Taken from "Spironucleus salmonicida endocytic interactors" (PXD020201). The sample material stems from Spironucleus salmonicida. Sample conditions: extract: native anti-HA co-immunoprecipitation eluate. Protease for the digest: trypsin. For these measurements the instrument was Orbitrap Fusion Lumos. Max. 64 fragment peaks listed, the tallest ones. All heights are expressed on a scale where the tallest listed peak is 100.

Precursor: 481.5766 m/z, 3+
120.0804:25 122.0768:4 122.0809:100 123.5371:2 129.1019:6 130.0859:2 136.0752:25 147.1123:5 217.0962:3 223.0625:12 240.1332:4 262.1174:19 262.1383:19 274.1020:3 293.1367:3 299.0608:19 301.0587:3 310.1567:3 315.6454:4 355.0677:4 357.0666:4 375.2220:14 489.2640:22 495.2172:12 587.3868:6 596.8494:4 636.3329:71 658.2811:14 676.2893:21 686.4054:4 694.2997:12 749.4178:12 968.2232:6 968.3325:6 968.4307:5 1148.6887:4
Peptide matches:
#1 EKDGTYIFNLDK (prob. 99%)
Chemical formula: C65H99N15O22 | Calculated monoisotopic mass: 1441.7089 Da | Intensity explained: 54% | Bonds covered: 6 of 11 | Source protein: Small ribosomal subunit protein uS2 (SS50377_18542, V6LCN2) | Position in protein: 37-48 | Species: Spironucleus salmonicida | Precursor neutral mass: 1441.708 Da | Order not shown by the fragments: E1-Y6
Assigned peaks: {"imm. F": 120.0804, "y1-H2O": 129.1019, "y1-NH3": 130.0859, "imm. Y": 136.0752, "y1": 147.1123, "b2-H2O": 240.1332, "int(FN)": 262.1174, "y2": 262.1383, "int(DGT)": 274.1020, "y5-NH3^2": 310.1567, "y3": 375.2220, "y4": 489.2640, "y5": 636.3329, "b6-H2O": 676.2893, "b6": 694.2997, "y6": 749.4178}